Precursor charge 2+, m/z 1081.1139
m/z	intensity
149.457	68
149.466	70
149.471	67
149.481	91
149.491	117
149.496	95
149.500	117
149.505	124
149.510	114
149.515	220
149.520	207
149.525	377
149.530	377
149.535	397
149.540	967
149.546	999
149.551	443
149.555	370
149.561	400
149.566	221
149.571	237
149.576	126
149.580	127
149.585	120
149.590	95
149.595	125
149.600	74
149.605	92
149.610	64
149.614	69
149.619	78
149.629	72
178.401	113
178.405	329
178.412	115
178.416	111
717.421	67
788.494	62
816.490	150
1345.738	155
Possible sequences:
1. [TMTpro]-NIQGVPQNIQDQAK[TMTpro] | 0.40
2. none of these | 0.60
Annotation: 717.42 b4, 788.49 a5, 816.49 b5, 1345.74 y9

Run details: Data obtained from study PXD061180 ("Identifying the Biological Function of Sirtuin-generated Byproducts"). The sample material stems from Homo sapiens. Digested with trypsin. Fragmentation by HCD; spectra measured on Orbitrap Fusion Lumos.